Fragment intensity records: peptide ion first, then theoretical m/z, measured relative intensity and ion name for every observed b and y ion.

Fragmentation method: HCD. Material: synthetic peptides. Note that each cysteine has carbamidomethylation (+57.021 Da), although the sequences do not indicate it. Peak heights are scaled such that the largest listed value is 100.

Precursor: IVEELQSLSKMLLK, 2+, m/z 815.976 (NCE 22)
147.1128 = 65 (y1), 213.1598 = 33 (b2), 260.1969 = 54 (y2), 471.2449 = 51 (b4), 584.3290 = 34 (b5), 709.8998 = 100 (y12^2),
712.3876 = 30 (b6), 759.4340 = 44 (y13^2), 919.5645 = 56 (y8), 1047.6230 = 41 (y9), 1371.7552 = 26 (b12), 1484.8392 = 41 (b13)

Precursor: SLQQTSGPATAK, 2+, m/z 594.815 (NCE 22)
147.1128 = 5 (y1), 201.1234 = 22 (b2), 218.1499 = 15 (y2), 319.1976 = 7 (y3), 329.1819 = 26 (b3), 366.6980 = 1 (y8^2),
390.2347 = 1 (y4), 430.7273 = 1 (y9^2), 457.2405 = 14 (b4), 487.2875 = 9 (y5), 494.7565 = 100 (y10^2), 544.3090 = 27 (y6),
551.2986 = 5 (y11^2), 558.2882 = 16 (b5), 631.3409 = 38 (y7), 645.3203 = 5 (b6), 702.3417 = 2 (b7), 732.3887 = 34 (y8),
860.4472 = 36 (y9), 870.4316 = 2 (b9), 971.4792 = 8 (b10), 988.5058 = 11 (y10), 1042.5164 = 1 (b11)

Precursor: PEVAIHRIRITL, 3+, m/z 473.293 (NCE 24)
132.1019 = 10 (y1), 227.1026 = 23 (b2), 233.1496 = 8 (y2), 326.1711 = 4 (b3), 397.2082 = 1 (b4), 454.7931 = 2 (y7^2),
511.3351 = 4 (y8^2), 546.8536 = 24 (y9^2), 596.3879 = 100 (y10^2), 660.9092 = 84 (y11^2)

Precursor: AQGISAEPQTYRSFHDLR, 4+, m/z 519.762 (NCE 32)
175.1190 = 6 (y1), 200.1030 = 26 (b2), 257.1244 = 13 (b3), 270.6481 = 2 (y4^2), 288.2030 = 70 (y2), 370.2085 = 1 (b4),
398.8720 = 1 (y9^3), 403.2299 = 3 (y3), 457.2405 = 1 (b5), 465.7488 = 1 (y7^2), 473.9091 = 35 (y11^3), 528.2776 = 1 (b6),
540.2889 = 2 (y4), 547.2805 = 4 (y8^2), 569.6130 = 1 (y14^3), 597.8044 = 17 (y9^2), 661.8336 = 11 (y10^2), 710.3600 = 100 (y11^2),
774.3893 = 2 (y6), 774.8813 = 19 (y12^2), 810.3999 = 20 (y13^2), 853.9159 = 67 (y14^2)

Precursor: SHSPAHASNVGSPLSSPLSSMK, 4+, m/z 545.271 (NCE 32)
147.1128 = 20 (y1), 225.0982 = 32 (b2), 278.1533 = 4 (y2), 309.1432 = 4 (b6^2), 312.1302 = 11 (b3), 331.6807 = 36 (y6^2),
344.6617 = 3 (b7^2), 365.1853 = 9 (y3), 375.1967 = 8 (y7^2), 378.1758 = 6 (b12^3), 388.1777 = 3 (b8^2), 410.5268 = 4 (b13^3),
445.1992 = 36 (b9^2), 452.2173 = 19 (y4), 477.2321 = 3 (b15^3), 480.2201 = 5 (b5), 494.7334 = 31 (b10^2), 523.2441 = 56 (b11^2),
565.3014 = 13 (y5), 566.7601 = 100 (b12^2), 615.2865 = 8 (b13^2), 617.2791 = 4 (b6), 645.3421 = 3 (y13^2), 662.3542 = 64 (y6),
671.8286 = 8 (b14^2), 688.3162 = 3 (b7), 702.3636 = 2 (y14^2), 715.3445 = 2 (b15^2), 749.3862 = 25 (y7), 836.4182 = 69 (y8),
949.5023 = 8 (y9), 977.4886 = 2 (y20^2), 988.4595 = 2 (b10), 1045.4810 = 2 (b11), 1046.5551 = 5 (y10), 1132.5131 = 5 (b12)

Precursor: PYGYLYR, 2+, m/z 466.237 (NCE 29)
175.1190 = 8 (y1), 261.1234 = 9 (b2), 318.1448 = 5 (b3), 338.1823 = 4 (y2), 417.7109 = 1 (y6^2), 451.2664 = 7 (y3),
481.2082 = 1 (b4), 594.2922 = 1 (b5), 614.3297 = 7 (y4), 671.3511 = 100 (y5), 834.4145 = 86 (y6)

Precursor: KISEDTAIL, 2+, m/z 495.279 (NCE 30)
132.1019 = 68 (y1), 242.1863 = 1 (b2), 245.1860 = 17 (y2), 337.6714 = 2 (b6^2), 373.1900 = 2 (b7^2), 458.2609 = 2 (b4),
573.2878 = 3 (b5), 674.3356 = 9 (b6), 745.3727 = 100 (b7), 858.4567 = 41 (b8)

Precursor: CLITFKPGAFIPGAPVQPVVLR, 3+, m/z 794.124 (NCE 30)
175.1190 = 5 (y1), 274.1220 = 36 (b2), 288.2030 = 7 (y2), 292.2000 = 1 (y5^2), 356.2292 = 2 (y6^2), 387.2061 = 19 (b3),
387.2714 = 2 (y3), 454.2898 = 41 (y8^2), 486.3398 = 1 (y4), 488.2537 = 8 (b4), 489.8084 = 11 (y9^2), 494.7679 = 2 (b9^2),
566.8455 = 87 (y11^2), 568.3021 = 9 (b10^2), 583.3926 = 38 (y5), 623.3875 = 3 (y12^2), 624.8441 = 2 (b11^2), 635.3221 = 7 (b5),
711.4512 = 19 (y6), 763.4171 = 4 (b6), 809.4774 = 2 (y16^2), 810.5196 = 8 (y7), 873.5249 = 3 (y17^2), 907.5724 = 85 (y8),
947.0591 = 2 (y18^2), 978.6095 = 6 (y9), 988.5284 = 7 (b9), 997.5829 = 6 (y19^2), 1035.6310 = 18 (y10), 1054.1250 = 5 (y20^2),
1132.6837 = 100 (y11), 1135.5969 = 23 (b10), 1245.7678 = 1 (y12), 1248.6809 = 24 (b11), 1473.7922 = 3 (b14), 1617.9475 = 3 (y16)

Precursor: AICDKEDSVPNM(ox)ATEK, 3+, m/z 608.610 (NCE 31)
147.1128 = 4 (y1), 185.1284 = 10 (b2), 276.1554 = 1 (y2), 345.1591 = 3 (b3), 377.2031 = 3 (y3), 403.6893 = 76 (y7^2),
416.6789 = 1 (b7^2), 448.2402 = 4 (y4), 453.2235 = 1 (y8^2), 460.1860 = 7 (b4), 460.1949 = 7 (b8^2), 588.2810 = 2 (b5),
595.2756 = 5 (y5), 682.8218 = 1 (y12^2), 709.3185 = 14 (y6), 740.3352 = 2 (y13^2), 806.3713 = 100 (y7), 820.3505 = 13 (y14^2),
832.3505 = 6 (b7), 905.4397 = 1 (y8), 919.3826 = 34 (b8), 992.4717 = 2 (y9), 1018.4510 = 7 (b9), 1107.4987 = 2 (y10),
1236.5413 = 1 (y11)

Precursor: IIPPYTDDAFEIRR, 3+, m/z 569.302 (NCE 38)
175.1190 = 35 (y1), 222.6557 = 9 (y3^2), 227.1754 = 13 (b2), 287.1770 = 1 (y4^2), 331.2201 = 2 (y2), 360.7112 = 2 (y5^2),
396.2298 = 37 (y6^2), 444.3041 = 7 (y3), 453.7432 = 25 (y7^2), 511.2567 = 6 (y8^2), 561.7805 = 35 (y9^2), 573.3467 = 2 (y4),
643.3122 = 50 (y10^2), 691.8386 = 100 (y11^2), 720.4152 = 3 (y5), 740.3650 = 21 (y12^2), 791.4523 = 10 (y6), 906.4792 = 5 (y7),
1021.5061 = 1 (y8), 1122.5538 = 3 (y9), 1285.6172 = 1 (y10), 1382.6699 = 1 (y11)

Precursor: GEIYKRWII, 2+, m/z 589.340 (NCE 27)
132.1019 = 18 (y1), 187.0713 = 30 (b2), 300.1554 = 28 (b3), 439.7660 = 16 (y6^2), 496.3080 = 67 (y7^2), 523.7927 = 37 (b8^2),
560.8293 = 100 (y8^2), 587.3664 = 28 (y4), 715.4614 = 34 (y5), 878.5247 = 66 (y6), 991.6088 = 21 (y7), 1046.5781 = 16 (b8)

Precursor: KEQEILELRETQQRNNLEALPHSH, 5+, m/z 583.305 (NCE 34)
156.0768 = 71 (y1), 190.5875 = 2 (y3^2), 239.1139 = 56 (y4^2), 243.1088 = 59 (y2), 258.1448 = 5 (b2), 295.6559 = 4 (y5^2),
314.6687 = 1 (b5^2), 331.1745 = 1 (y6^2), 380.1677 = 28 (y3), 386.2034 = 4 (b3), 452.2378 = 1 (y8^2), 477.2205 = 100 (y4),
515.2460 = 9 (b4), 590.3045 = 5 (y5), 628.3301 = 9 (b5), 632.6693 = 6 (b15^3), 634.8459 = 1 (b10^2), 644.3312 = 1 (y11^2),
661.3416 = 20 (y6), 670.6836 = 77 (b16^3), 681.6875 = 2 (y17^3), 685.3698 = 2 (b11^2), 708.3783 = 23 (b17^3), 724.7017 = 2 (y18^3),
749.3990 = 3 (b12^2), 751.3925 = 73 (b18^3), 762.3964 = 6 (y19^3), 772.3898 = 4 (y13^2), 775.0715 = 42 (b19^3), 790.3842 = 4 (y7),
812.7662 = 2 (b20^3), 813.4283 = 9 (b13^2), 870.4567 = 6 (b7), 891.4789 = 2 (b14^2), 1126.5851 = 10 (b18^2), 1162.1036 = 3 (b19^2)

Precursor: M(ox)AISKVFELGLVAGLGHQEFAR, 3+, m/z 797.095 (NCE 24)
175.1190 = 20 (y1), 219.0798 = 32 (b2), 332.1638 = 89 (b3), 393.2245 = 14 (y3), 394.1959 = 26 (y6^2), 419.1959 = 24 (b4),
422.7067 = 20 (y7^2), 479.2487 = 25 (y8^2), 507.7594 = 26 (y9^2), 543.2780 = 65 (y10^2), 546.7916 = 60 (b10^2), 592.8122 = 41 (y11^2),
603.3336 = 70 (b11^2), 650.3256 = 20 (y5), 652.8678 = 32 (b12^2), 677.8649 = 24 (y13^2), 688.3864 = 21 (b13^2), 716.8970 = 19 (b14^2),
787.3846 = 38 (y6), 844.4060 = 97 (y7), 872.4625 = 42 (y16^2), 921.9967 = 47 (y17^2), 957.4901 = 47 (y8), 986.0442 = 26 (y18^2),
1014.5115 = 82 (y9), 1029.5602 = 100 (y19^2), 1085.5487 = 76 (y10), 1092.5758 = 41 (b10), 1184.6171 = 23 (y11), 1205.6599 = 24 (b11)